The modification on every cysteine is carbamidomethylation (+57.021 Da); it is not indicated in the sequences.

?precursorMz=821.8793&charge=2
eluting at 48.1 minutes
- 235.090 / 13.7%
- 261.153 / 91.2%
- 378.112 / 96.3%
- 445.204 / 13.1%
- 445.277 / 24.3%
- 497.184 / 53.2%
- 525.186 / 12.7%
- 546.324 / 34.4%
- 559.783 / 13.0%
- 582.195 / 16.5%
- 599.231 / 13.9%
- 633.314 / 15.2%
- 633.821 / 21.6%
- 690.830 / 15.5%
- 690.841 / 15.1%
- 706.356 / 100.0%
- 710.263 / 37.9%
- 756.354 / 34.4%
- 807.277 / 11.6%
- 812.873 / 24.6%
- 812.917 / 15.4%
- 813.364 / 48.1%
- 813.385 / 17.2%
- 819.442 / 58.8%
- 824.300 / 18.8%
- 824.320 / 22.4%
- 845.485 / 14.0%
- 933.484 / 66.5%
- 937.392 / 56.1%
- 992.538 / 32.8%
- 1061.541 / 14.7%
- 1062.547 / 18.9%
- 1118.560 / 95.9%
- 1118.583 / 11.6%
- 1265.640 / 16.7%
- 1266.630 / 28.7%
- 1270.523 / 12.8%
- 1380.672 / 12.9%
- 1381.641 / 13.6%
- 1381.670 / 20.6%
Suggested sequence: MMDFGQNICTAIGGK (prob. 0.99)
Molecular formula: C68H111N19O22S3
Mass error: +7.7 ppm
Explained intensity: 79%
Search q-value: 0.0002
Protein match: F420-non-reducing hydrogenase vhc subunit A (NEF87_001639, A0ABY6HPB6)
Species: Candidatus Lokiarchaeum
Observed mass: 1641.744 Da
Peak identities: y3 at 261.153; y5 at 445.277; y6 at 546.324; y7 at 706.356; y8 at 819.442; y9 at 933.484; y10 at 1061.541; y11 at 1118.560; y11^2 at 559.783; y12 at 1265.640; y12^2 at 633.314; y13 at 1380.672; y13^2 at 690.830; y14^2 at 756.354; b3 at 378.112; b4 at 525.186; b5 at 582.195; b6 at 710.263; b7 at 824.300; b8 at 937.392; b7-NH3 at 807.277; a2 at 235.090; prec-H2O^2 at 812.873; prec-NH3^2 at 813.364; y12^2 iso1 at 633.821; y10 iso1 at 1062.547; y13 iso1 at 1381.670

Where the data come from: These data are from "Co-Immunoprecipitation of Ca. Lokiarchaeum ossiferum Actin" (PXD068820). The sample analysed here came from Candidatus Lokiarchaeum ossiferum. Sample conditions: material: formaldehyde-crosslinked cell lysate; treatment: anti-Lokiactin antibody pull-down; extract: immunoprecipitation, on-bead digest. Protease for the digest: trypsin. For these measurements the instrument was timsTOF HT.